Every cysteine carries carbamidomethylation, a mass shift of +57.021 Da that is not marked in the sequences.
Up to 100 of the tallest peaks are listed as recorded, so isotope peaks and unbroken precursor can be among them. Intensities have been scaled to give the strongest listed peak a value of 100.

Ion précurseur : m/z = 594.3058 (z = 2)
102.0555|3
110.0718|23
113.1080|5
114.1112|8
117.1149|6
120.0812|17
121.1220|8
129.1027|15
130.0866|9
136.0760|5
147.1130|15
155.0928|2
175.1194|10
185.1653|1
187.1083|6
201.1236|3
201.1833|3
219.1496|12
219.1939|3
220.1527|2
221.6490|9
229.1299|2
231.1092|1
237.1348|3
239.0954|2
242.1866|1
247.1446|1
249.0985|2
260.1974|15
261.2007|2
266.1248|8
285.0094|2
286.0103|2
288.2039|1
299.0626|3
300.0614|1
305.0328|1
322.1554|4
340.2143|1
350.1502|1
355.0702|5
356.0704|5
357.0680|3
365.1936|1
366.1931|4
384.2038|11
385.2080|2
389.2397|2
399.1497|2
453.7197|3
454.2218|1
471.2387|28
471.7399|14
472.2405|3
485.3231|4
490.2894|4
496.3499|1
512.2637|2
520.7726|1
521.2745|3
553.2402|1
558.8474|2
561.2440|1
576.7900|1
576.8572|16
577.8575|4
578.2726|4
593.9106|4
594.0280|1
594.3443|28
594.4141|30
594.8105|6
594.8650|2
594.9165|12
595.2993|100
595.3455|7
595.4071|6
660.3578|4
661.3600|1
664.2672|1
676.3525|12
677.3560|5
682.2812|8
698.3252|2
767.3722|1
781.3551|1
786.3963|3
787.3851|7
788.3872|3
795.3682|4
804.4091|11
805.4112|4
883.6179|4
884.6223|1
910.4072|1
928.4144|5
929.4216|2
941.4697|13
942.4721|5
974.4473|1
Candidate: FVHQGETELK 0.99
Calculated monoisotopic mass: 1186.5982 Da
Share of listed intensity explained: 42%
Bond coverage: 8 of 9
From protein: Glutamate-rich WD repeat-containing protein 1 (GRWD1, Q9BQ67)
Position in protein: 409-418
Observed mass: 1186.597 Da
Order not fixed by the main ion series: G5-E6
Identified fragments: imm E = 102.06; imm H = 110.07; imm F = 120.08; y1-H2O = 129.10; y1-NH3 = 130.09; y1 = 147.11; a2 = 219.15; a2 isotope = 220.15; int VH = 237.13; y2-H2O = 242.19; b2 = 247.14; y2 = 260.20; y2 isotope = 261.20; int HQ = 266.12; int VHQ = 365.19; b3-H2O = 366.19; b3 = 384.20; b3 isotope = 385.21; y3 = 389.24; y8(2+) = 471.24; y8(2+) isotope = 471.74; y8(2+) 2nd isotope = 472.24; y4 = 490.29; b4 = 512.26; y9(2+) = 520.77; y6 = 676.35; y6 isotope = 677.36; b6 = 698.33; y7-H2O = 786.40; y7-NH3 = 787.39; y7-NH3 isotope = 788.39; y7 = 804.41; y7 isotope = 805.41; b8-H2O = 910.41; b8 = 928.41; b8 isotope = 929.42; y8 = 941.47; y8 isotope = 942.47

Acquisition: Organism: Homo sapiens. Experimental condition: material: kidney tissue; method: LC-MS/MS, Q Exactive HF. The technique used to fragment the peptides was HCD.